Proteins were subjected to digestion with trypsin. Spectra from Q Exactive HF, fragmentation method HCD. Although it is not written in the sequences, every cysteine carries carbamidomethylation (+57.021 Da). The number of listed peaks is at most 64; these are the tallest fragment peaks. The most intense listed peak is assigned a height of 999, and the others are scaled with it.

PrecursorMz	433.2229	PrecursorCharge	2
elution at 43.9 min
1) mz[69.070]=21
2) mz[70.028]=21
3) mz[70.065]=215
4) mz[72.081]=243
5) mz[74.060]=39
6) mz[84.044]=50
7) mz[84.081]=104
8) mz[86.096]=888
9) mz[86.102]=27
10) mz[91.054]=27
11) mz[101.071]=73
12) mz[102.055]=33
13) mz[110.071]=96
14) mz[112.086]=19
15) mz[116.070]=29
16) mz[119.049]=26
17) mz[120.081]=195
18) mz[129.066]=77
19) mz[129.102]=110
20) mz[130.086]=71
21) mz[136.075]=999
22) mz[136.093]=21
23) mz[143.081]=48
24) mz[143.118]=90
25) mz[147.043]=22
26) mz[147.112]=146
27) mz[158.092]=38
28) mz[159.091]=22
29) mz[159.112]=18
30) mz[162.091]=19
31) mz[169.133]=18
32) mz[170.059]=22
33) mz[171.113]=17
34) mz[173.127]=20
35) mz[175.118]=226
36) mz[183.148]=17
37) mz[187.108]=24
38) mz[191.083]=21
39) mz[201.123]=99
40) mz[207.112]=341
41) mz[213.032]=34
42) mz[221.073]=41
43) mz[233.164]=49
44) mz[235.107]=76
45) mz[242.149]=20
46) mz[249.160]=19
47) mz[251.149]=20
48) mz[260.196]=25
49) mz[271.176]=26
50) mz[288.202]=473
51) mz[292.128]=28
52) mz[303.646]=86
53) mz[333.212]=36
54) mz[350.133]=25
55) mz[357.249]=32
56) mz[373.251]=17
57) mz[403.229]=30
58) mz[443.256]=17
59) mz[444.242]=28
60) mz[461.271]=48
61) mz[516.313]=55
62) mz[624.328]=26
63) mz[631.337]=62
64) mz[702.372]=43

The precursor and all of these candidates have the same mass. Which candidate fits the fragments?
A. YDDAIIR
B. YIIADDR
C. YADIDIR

Choose C, YADIDIR. Matched b and y ions stand at 3 for A, 3 for B and 8 for C.

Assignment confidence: 99%
What each peak is: {"86.096": "Imm-L/I", "112.086": "Imm-R-17", "136.075": "Imm-Y", "158.092": "y1-17", "175.118": "y1", "207.112": "a2", "235.107": "b2", "271.176": "y2-17", "288.202": "y2", "350.133": "b3", "403.229": "y3", "516.313": "y4", "631.337": "y5", "702.372": "y6"}